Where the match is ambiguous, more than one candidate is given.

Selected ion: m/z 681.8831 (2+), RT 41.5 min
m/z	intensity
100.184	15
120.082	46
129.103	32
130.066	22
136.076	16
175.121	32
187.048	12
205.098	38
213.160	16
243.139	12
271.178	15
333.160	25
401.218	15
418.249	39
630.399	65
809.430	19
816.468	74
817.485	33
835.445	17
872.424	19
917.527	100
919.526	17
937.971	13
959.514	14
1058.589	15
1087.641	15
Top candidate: FGAGLTWGATLLR
How sure: 99%
Modifications: none; Chemical formula: C64H99N17O16; Calculated mass: 1361.7456 Da; Explained intensity: 56%; Cleavages seen: 7 of 12; Protein match: Beta-ketoacyl-[acyl-carrier-protein] synthase III (fabH, A0A1M6ELZ2); Observed mass: 1361.752 Da; Residues whose order the peaks leave open: F1-G2, G8-L12
Matched peaks: y1 175.12, y6 630.40, y7 816.47, y8 917.53, y10 1087.64, b2 205.10, b4 333.16, y2-17 271.18, immonium F 120.08

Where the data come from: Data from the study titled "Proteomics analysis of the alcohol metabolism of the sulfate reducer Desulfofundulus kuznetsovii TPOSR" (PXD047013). The biological material was derived from Desulfofundulus sp. TPOSR. Conditions of this sample: strain: TPOSR (DSM 110707); genome: GCF_011393055.1; material: cells; treatment: lactate (20 mM) as electron donor; time: mid-exponential phase. Enzyme: trypsin. MS instrument: Orbitrap Exploris 480 | fragmentation: HCD.